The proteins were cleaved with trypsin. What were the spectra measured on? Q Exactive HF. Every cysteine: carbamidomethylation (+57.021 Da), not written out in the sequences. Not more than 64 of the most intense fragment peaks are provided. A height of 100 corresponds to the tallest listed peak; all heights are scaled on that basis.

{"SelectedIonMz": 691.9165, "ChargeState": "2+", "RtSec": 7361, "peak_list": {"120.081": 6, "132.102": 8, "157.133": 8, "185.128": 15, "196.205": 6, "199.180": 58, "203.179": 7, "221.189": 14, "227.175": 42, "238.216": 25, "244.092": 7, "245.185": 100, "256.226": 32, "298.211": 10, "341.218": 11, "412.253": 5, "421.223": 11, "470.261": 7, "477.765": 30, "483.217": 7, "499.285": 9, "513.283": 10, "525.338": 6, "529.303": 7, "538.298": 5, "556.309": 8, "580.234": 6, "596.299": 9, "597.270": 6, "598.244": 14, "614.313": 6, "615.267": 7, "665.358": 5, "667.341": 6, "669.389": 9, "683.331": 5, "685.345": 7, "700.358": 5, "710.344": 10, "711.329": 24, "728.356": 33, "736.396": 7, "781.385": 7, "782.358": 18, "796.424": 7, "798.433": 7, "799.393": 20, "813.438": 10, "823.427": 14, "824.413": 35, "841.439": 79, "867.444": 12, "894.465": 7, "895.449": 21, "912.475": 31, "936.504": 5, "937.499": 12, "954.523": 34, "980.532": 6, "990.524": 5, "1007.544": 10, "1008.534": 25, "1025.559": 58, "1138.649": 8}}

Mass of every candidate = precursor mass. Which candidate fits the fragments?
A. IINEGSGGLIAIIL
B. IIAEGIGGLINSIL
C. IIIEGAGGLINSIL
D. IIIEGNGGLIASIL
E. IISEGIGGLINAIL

A; IINEGSGGLIAIIL. Tally of matched b and y ions: 11 for A, 5 for B, 4 for C, 4 for D and 4 for E.

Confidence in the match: confident
Peak identities: 132.102 = y1 | 245.185 = y2 | 227.175 = b2 | 341.218 = b3 | 470.261 = b4 | 614.313 = b6 | 728.356 = b8 | 841.439 = b9 | 954.523 = b10 | 1025.559 = b11 | 1138.649 = b12 | 596.299 = b6-H2O | 710.344 = b8-H2O | 711.329 = b8-NH3 | 823.427 = b9-H2O | 824.413 = b9-NH3 | 936.504 = b10-H2O | 937.499 = b10-NH3 | 1007.544 = b11-H2O | 1008.534 = b11-NH3 | 199.180 = a2 | 700.358 = a8 | 157.133 = int IA-CO | 185.128 = int IA | 244.092 = int NE | 298.211 = int LIA